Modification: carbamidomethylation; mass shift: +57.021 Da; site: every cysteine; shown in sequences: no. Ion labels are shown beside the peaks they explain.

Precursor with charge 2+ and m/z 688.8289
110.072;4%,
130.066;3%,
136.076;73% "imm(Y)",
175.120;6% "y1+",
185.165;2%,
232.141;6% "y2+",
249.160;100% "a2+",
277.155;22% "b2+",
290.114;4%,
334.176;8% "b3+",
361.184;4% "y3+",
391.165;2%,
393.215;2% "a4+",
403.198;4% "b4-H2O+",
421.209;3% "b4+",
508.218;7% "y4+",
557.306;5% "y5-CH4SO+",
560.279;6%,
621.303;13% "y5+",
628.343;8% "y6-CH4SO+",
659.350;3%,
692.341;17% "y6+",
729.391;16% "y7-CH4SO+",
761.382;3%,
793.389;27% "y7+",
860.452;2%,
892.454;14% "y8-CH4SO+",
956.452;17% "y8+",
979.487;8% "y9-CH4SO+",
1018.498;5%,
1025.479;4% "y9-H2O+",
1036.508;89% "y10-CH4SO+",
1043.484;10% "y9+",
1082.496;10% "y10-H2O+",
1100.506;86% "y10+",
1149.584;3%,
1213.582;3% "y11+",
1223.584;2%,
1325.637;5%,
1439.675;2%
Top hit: YIGSYTALM[+15.9949]EGR, 99%
Formula: C60H93N15O20S
Calculated mass: 1375.6442 Da
Bonds covered: 11 of 11
From protein: Acetate kinase (ackA, A0ABD0BSG2)
Order not fixed by the main ion series: none

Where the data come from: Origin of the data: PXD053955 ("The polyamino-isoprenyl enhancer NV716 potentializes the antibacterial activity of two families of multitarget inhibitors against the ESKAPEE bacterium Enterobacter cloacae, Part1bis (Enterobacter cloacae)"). Origin (species): Enterobacter cloacae. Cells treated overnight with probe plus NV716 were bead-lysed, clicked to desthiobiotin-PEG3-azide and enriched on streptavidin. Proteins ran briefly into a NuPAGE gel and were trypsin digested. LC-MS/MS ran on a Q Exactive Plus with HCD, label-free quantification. Recorded for this sample: strain: ATCC 23355; material: cell lysate; extract: streptavidin enrichment of click-labelled proteins. Proteolysis was carried out with trypsin. These spectra were measured on Q Exactive Plus. Multiply charged fragments may be listed at their singly charged m/z, since the data were charge-deconvoluted.